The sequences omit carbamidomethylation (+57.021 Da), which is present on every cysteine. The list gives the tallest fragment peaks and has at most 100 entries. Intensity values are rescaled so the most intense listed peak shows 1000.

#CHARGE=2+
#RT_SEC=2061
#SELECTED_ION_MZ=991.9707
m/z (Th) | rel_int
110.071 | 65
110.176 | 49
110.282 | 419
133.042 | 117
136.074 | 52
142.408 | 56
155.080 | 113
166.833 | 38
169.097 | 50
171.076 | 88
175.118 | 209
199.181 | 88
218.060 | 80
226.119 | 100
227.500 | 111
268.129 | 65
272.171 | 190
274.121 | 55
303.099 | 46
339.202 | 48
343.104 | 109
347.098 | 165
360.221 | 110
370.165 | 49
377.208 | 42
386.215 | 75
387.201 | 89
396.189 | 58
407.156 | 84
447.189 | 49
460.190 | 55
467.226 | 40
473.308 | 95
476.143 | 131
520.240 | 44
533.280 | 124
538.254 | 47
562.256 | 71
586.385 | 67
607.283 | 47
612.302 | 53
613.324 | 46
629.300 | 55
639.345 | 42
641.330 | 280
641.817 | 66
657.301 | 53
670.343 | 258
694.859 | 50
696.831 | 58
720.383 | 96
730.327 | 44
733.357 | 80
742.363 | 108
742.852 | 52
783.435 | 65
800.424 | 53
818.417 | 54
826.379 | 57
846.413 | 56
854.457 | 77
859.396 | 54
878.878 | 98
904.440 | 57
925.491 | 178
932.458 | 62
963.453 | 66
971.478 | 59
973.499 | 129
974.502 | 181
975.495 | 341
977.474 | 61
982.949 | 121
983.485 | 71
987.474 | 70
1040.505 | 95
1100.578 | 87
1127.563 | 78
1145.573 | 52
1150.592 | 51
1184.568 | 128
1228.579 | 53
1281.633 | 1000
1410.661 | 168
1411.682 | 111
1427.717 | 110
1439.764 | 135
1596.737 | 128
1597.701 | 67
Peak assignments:
y1 +R: 175.118
y2 +P: 272.171
y3 +N: 386.215
y4 +F: 533.280
y5 +H: 670.343
y6 +L: 783.435
y7 +A: 854.457
y8 +A: 925.491
y9 +D: 1040.505
y10 +S: 1127.563
y11 +G: 1184.568
y12 +P: 1281.633
y12(2+): 641.330
y13 +E: 1410.661
y15 +GE: 1596.737
y16(2+) +C: 878.878
b3 +LLC: 387.201
b15: 1597.701
y13-H2O(2+): 696.831
a2: 199.181
parent-H2O(2+): 982.949
CGE internal: 347.098
CGEE internal: 476.143
immonium H: 110.071
immonium C(cam): 133.042
Leading candidate: LLCGEEPGSDAALHFNPR (confident)
PTMs: only the fixed ones
Elemental formula: C85H131N25O28S
Mass error: -2.4 ppm
Intensity explained: 44%
Backbone bonds with an ion: 15 of 17
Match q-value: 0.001
Termini: one end was not made by the enzyme

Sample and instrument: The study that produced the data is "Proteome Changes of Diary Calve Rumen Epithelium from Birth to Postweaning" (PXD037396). The sample originates from Bos taurus. Recorded for this sample: strain: Holstein; material: rumen epithelium. Proteins were digested with trypsin. These are HCD spectra acquired on Q Exactive HF.